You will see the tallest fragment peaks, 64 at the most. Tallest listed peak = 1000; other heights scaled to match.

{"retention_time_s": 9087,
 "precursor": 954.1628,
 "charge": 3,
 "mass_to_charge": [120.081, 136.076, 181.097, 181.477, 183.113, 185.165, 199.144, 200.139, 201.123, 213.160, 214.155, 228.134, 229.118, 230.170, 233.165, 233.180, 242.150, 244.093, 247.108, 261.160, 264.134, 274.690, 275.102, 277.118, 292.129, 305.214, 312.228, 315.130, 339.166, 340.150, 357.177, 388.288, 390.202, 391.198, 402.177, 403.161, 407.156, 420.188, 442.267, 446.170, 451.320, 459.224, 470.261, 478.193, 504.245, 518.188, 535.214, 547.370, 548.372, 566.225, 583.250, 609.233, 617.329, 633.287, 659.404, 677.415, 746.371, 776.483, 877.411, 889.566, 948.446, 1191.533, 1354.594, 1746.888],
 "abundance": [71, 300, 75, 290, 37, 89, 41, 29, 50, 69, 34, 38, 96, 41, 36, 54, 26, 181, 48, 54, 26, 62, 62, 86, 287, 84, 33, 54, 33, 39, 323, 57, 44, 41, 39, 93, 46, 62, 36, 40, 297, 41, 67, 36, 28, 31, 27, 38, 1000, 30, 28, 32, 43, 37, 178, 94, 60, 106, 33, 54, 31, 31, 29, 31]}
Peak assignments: 451.320: y1 +K(+304.21); 548.372: y2 +P; 274.690: y2(2+); 677.415: y3 +E; 776.483: y4 +V; 889.566: y5 +L; 229.118: b2 +LD; 357.177: b3 +Q; 470.261: b4 +L; 617.329: b5 +F; 746.371: b6 +E; 877.411: b7 +M; 948.446: b8 +A; 1191.533: b10 +DQ; 1354.594: b11 +Y; 659.404: y3-18; 339.166: b3-18; 340.150: b3-17; 201.123: a2; 442.267: a4; 185.165: internal-VL-28; 199.144: internal-VV; 200.139: internal-QV-28; 213.160: internal-VL; 214.155: internal-QL-28; 228.134: internal-QV; 233.165: internal-LF-28; 242.150: internal-QL; 244.093: internal-DQ; 261.160: internal-LF; 264.134: internal-QY-28; 277.118: internal-FE; 292.129: internal-QY; 312.228: internal-VVL; 315.130: internal-ADQ; 390.202: internal-LFE; 391.198: internal-YQV; 407.156: internal-DQY; 420.188: internal-QYQ; 446.170: internal-MADQ; 478.193: internal-ADQY; 504.245: internal-DQLF; 535.214: internal-DQYQ; 583.250: internal-QYQY; 120.081: immonium F; 136.076: immonium Y; 305.214: whole tag
Rank 1: LDQLFEMADQYQYQVVLVEPK(+304.21) (firm, 99%)
PTMs: a TMTpro tag on K21 | Formula: C125[13C]7H203N27[15N]2O39S | Precursor error: -0.8 ppm | Bonds covered: 14 of 20 | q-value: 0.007 | Organism: Mus musculus | Order not shown by the fragments: L1-D2, D9-Q10, Q12-V16

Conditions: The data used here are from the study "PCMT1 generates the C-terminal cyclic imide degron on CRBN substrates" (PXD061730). Organisms in this study: Homo sapiens and Mus musculus. Recorded for this sample: run type: fraction series; material: hippocampus; tmt channels: wild type and Crbn knockout mice (4 each); fraction: 7. Protease used: trypsin. Instrument used: Orbitrap Eclipse. Fragmentation used: HCD.